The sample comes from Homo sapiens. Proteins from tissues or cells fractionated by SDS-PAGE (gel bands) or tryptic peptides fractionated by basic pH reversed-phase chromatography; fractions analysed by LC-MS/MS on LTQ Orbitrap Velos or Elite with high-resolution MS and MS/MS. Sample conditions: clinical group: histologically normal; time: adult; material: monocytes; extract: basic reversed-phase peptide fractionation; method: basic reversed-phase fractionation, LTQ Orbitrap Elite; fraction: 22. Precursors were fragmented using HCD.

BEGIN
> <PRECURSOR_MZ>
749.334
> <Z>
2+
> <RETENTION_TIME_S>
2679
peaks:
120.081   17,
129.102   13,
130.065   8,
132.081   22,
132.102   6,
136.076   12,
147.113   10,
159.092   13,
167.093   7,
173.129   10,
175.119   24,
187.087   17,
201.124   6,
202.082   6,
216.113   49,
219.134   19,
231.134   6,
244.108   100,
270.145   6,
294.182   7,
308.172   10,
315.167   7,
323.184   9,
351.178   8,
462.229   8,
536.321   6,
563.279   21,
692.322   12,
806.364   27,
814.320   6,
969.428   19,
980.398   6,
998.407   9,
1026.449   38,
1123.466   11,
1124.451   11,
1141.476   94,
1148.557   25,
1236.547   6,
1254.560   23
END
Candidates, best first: {"GWLN[Deamidated]GYNETTGER": "99%"}
Calculated mass: 1496.6532 Da | Precursor neutral mass: 1496.653 Da | Order not fixed by the main ion series: G1-W2, T10-E12
What each peak is: y1 = 175.119, y4 = 462.229, y5 = 563.279, y6 = 692.322, y7 = 806.364, y8 = 969.428, y9 = 1026.449, y10 = 1141.476, y11 = 1254.560, b2 = 244.108, y10-H2O = 1123.466, y10-NH3 = 1124.451, y11-H2O = 1236.547, a2 = 216.113, immonium Y = 136.076, immonium W = 159.092